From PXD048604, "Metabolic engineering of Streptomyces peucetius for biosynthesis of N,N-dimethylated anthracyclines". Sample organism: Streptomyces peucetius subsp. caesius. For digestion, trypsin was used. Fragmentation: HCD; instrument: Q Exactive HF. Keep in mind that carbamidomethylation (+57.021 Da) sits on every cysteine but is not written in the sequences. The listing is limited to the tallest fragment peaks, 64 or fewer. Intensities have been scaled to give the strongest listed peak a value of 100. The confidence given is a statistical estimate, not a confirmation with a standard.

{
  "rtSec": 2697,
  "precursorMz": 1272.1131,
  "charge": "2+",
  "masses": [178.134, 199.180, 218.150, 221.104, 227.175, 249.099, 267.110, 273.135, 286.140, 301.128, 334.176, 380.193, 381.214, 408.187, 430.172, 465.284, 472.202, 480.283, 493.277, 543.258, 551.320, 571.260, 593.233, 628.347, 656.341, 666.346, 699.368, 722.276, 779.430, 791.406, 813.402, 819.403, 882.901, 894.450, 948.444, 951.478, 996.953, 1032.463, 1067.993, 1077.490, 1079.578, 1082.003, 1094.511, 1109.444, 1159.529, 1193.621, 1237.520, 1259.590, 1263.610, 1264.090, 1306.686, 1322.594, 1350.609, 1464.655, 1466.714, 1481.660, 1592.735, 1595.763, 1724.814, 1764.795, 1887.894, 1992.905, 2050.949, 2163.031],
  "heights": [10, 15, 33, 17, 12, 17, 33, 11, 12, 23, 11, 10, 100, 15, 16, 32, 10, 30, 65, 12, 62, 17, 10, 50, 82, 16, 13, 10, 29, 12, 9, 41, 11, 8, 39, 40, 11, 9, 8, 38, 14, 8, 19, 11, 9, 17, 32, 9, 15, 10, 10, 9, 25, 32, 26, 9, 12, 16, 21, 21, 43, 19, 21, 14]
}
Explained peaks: 199.180 a2 | 218.150 y2 | 227.175 b2 | 249.099 int EH-H2O | 267.110 int EH | 273.135 int HY-CO | 286.140 int GDL | 301.128 int HY | 334.176 int AVY | 380.193 int LEH | 381.214 y3 | 430.172 int EHY | 465.284 a4 | 480.283 y4 | 493.277 b4 | 543.258 int LEHY | 551.320 y5 | 593.233 int EHYY | 628.347 a5 | 656.341 b5 | 666.346 y6 | 779.430 y7 | 791.406 a6 | 819.403 b6 | 882.901 b14^2 | 894.450 y8 | 948.444 b7 | 951.478 y9 | 996.953 b16^2 | 1032.463 b17^2 | 1077.490 b8 | 1079.578 y10 | 1082.003 b18^2 | 1094.511 y18^2 | 1193.621 y11 | 1237.520 b9 | 1263.610 parent-NH3^2 | 1306.686 y12 | 1350.609 b10 | 1464.655 b11 | 1466.714 y13 | 1592.735 b12 | 1595.763 y14 | 1724.814 y15 | 1764.795 b14 | 1887.894 y16 | 1992.905 b16 | 2050.949 y17 | 2163.031 b18
Rank 1: LLEHYYEECLNKGDLDAVYAK
Match confidence: near certain
Modifications: only the fixed ones | Molecular formula: C114H171N27O37S | Cleavages seen: 18 of 20 | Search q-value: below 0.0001 | Measured neutral mass: 2542.212 Da | Order taken from the database: A20-K21